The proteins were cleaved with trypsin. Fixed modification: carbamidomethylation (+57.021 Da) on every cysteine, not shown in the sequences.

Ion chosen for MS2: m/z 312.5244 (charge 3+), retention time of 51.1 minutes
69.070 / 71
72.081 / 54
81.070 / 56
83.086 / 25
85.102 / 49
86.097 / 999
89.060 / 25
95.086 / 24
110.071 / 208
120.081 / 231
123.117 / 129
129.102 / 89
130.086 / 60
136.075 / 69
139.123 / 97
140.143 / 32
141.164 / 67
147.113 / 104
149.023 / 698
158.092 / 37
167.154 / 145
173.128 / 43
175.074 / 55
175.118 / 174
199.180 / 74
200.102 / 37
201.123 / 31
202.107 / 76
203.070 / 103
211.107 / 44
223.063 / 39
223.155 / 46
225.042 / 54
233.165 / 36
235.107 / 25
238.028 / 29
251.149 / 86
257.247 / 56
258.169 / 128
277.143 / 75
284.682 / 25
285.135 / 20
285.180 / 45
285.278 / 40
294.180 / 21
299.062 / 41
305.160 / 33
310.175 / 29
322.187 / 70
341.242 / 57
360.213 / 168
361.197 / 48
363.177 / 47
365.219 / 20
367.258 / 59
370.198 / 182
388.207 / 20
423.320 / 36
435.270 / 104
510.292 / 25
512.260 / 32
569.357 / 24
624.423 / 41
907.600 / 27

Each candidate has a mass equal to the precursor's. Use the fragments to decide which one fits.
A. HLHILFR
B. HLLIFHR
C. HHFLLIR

Option A, HLHILFR. A count of matched b and y ions gives 5 for A, 2 for B and 1 for C.

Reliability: secure, 99%
Assignments: 86.097 [Imm-L/I], 110.071 [Imm-H], 120.081 [Imm-F], 158.092 [y1-NH3], 175.118 [y1], 223.155 [a2], 251.149 [b2], 305.160 [y2-NH3], 322.187 [y2], 360.213 [a3], 370.198 [b3-H2O], 388.207 [b3], 435.270 [y3]